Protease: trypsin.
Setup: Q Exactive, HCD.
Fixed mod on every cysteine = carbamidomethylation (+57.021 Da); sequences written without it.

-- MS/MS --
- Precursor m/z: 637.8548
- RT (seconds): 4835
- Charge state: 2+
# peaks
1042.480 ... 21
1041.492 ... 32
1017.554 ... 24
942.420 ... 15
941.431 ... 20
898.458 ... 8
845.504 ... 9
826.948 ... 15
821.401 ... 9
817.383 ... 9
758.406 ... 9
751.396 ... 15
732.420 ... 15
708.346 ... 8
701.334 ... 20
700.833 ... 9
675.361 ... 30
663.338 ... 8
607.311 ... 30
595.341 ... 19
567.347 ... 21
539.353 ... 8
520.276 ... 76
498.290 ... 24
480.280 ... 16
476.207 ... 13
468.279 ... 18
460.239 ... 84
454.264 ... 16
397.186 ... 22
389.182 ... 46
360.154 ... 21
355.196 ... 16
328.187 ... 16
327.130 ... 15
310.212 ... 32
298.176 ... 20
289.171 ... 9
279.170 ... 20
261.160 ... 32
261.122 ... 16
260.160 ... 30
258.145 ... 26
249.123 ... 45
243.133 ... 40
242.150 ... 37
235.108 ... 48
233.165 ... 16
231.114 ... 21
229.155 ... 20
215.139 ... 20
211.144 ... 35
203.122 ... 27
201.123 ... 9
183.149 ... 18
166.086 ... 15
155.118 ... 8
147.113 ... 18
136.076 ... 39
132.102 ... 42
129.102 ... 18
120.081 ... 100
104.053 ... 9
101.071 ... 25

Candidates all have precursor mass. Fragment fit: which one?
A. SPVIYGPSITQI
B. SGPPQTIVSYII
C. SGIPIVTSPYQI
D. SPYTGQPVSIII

C
Looking at matched b and y ions, we get 2 for A, 1 for B, 10 for C and 1 for D.

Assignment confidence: very strong
Assigned peaks:
  101.071 immonium Q
  132.102 y1
  136.076 immonium Y
  242.150 y2-H2O
  243.133 y2-NH3
  258.145 b3
  260.160 y2
  310.212 PIV internal
  355.196 b4
  389.182 PYQ internal
  468.279 b5
  498.290 PIVTS internal
  520.276 y4
  539.353 a6
  567.347 b6
  595.341 PIVTSP internal
  607.311 y5
  708.346 y6
  1017.554 y9